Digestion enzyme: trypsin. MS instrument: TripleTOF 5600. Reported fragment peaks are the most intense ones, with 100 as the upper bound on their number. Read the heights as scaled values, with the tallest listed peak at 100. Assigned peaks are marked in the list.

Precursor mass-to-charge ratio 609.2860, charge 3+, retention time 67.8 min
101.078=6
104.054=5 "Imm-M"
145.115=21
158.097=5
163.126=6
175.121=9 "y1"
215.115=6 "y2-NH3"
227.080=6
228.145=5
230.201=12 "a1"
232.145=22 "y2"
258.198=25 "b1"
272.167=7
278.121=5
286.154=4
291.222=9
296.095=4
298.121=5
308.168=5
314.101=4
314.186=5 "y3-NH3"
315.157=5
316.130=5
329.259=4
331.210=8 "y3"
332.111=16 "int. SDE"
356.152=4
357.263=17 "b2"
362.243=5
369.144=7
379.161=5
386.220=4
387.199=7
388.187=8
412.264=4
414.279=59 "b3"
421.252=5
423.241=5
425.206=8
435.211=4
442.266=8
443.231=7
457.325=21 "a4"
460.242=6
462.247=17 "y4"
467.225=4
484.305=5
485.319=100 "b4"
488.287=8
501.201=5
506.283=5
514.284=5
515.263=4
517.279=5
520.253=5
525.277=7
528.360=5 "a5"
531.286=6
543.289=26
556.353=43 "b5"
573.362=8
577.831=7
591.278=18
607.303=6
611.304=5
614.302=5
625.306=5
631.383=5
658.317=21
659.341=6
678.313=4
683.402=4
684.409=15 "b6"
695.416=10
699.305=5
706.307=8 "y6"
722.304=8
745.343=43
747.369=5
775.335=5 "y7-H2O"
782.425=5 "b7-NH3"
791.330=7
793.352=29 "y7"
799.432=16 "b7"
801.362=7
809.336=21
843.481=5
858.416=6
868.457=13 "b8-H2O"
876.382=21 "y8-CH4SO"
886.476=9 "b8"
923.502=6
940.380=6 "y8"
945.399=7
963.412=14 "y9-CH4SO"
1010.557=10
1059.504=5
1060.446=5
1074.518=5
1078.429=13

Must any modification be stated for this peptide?
Reportable modification: yes; an iTRAQ 4-plex tag on the N-terminus and oxidation on M9.

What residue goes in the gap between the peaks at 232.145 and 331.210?
The peaks are 99.065 apart, matching valine (V) with residue mass 99.068.

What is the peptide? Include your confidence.
1. [iTRAQ4plex]-LVGAAQDSM[Oxidation]SDEMVGR - 95%